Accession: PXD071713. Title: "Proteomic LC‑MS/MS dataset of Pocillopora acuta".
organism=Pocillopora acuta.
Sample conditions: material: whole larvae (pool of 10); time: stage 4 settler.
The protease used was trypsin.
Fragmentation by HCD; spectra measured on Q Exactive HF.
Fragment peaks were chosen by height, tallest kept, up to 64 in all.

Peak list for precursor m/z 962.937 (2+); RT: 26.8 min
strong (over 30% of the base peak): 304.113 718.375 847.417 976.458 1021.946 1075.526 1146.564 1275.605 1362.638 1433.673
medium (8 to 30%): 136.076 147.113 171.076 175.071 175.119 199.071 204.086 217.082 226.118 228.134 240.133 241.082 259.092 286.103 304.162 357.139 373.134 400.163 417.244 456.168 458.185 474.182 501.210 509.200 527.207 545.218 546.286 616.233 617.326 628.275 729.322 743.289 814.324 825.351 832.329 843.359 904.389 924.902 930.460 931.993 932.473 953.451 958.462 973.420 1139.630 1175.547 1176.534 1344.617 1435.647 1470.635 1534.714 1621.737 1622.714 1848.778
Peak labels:
- y1 +R, 175.119
- y2 +E, 304.162
- y3 +I, 417.244
- y4 +E, 546.286
- y5 +A, 617.326
- y6 +T, 718.375
- y7 +E, 847.417
- y8 +E, 976.458
- y9 +V, 1075.526
- y10 +A, 1146.564
- y11 +E, 1275.605
- y12 +S, 1362.638
- y13 +A, 1433.673
- y14 +T, 1534.714
- b2 +SS, 175.071
- b3 +E, 304.113
- y12-H2O, 1344.617
- b3-H2O, 286.103
- b4-H2O, 373.134
- b5-H2O, 474.182
- b6-H2O, 545.218
- b9-H2O, 832.329
- int SE-H2O, 199.071
- int SE, 217.082
- int EE-H2O, 241.082
- int EE, 259.092
Top candidate: SSESTASEAVEETAEIER, confident, 99%
Modified residues: none
Matched intensity: 60%
Bond coverage: 16 of 17
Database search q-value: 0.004
Peptide ends: one end was not made by the enzyme
Order taken from the database: none